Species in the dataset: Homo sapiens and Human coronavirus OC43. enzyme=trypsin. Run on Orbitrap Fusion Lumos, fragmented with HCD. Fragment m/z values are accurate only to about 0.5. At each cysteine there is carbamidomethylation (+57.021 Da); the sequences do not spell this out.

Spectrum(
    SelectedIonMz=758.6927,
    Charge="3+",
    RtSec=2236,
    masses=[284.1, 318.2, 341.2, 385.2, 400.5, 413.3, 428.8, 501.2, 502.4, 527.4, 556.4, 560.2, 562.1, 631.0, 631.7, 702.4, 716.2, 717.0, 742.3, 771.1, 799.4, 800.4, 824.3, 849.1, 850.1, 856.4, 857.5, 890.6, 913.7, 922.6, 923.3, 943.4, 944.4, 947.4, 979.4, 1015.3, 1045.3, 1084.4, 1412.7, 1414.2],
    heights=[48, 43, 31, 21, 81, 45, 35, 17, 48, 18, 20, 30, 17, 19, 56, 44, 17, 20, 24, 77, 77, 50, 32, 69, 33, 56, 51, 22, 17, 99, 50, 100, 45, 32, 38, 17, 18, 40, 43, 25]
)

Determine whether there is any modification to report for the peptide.
Yes. Modification entry: oxidation on M5.

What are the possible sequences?
EGMLM(ox)GVKPGEDASGPAEDLVR, 98%

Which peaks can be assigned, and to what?
- b3, 318.2
- y7++, 400.5
- b4-H2O, 413.3
- y8++, 428.8
- y4, 502.4
- y11-H2O++, 556.4
- b5-H2O, 560.2
- b12++, 631.0
- y6, 702.4
- y15++, 771.1
- y7, 799.4
- y7 13C, 800.4
- y17++, 849.1
- y8, 856.4
- y18-H2O++, 913.7
- y18++, 922.6
- y9, 943.4
- y19++, 979.4
- y14, 1412.7

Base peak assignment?
The peak at m/z 943.4 belongs to y9, i.e. the last 9 residues (SGPAEDLVR), charge 1+.

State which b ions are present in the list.
b3 and b12.